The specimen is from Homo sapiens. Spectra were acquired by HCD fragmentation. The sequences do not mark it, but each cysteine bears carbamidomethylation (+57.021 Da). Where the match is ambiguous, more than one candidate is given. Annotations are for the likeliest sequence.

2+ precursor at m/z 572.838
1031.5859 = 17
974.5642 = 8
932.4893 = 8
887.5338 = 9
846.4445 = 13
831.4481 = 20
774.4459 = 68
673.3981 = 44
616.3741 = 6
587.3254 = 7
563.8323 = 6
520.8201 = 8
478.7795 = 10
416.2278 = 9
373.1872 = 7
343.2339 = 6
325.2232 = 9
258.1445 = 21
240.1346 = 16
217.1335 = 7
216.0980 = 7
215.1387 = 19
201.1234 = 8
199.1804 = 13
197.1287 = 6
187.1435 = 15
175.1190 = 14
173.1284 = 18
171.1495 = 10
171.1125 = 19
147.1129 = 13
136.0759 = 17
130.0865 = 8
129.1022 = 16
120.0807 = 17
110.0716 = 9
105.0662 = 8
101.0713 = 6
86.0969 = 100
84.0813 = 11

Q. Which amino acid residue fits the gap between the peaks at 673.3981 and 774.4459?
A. A difference of 101.0478 is observed; it matches threonine (T), residue mass 101.0477.

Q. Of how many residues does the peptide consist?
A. The peptide has 11 residues.

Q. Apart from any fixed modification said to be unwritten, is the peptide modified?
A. No, none.

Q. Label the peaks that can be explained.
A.
  175.1190 y1
  616.3741 y5
  673.3981 y6
  774.4459 y7
  887.5338 y8
  974.5642 y9
  1031.5859 y10
  171.1125 b2
  258.1445 b3
  478.7795 y9-H2O^2
  240.1346 b3-H2O
  563.8323 parent-H2O^2
  173.1284 int(SL-CO)
  187.1435 int(LT-CO)
  197.1287 int(LT-H2O)
  201.1234 int(SL)
  215.1387 int(LT)
  216.0980 int(SQ)
  86.0969 Imm-L/I
  101.0713 Imm-Q

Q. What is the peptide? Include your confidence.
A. LGSLTGSQLLR - secure, 99%

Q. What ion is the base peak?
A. The peak at m/z 86.0969 is assigned to Imm-L/I, which represents the immonium ion of leucine or isoleucine.

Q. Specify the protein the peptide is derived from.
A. Epidermal growth factor receptor kinase substrate 8-like protein 3 (EPS8L3, Q8TE67), residues 551 to 561.

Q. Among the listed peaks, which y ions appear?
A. y1, y5, y6, y7, y8, y9 and y10.

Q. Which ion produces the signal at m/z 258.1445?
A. The signal at m/z 258.1445 corresponds to b3, namely the first 3 residues (LGS), charge 1+.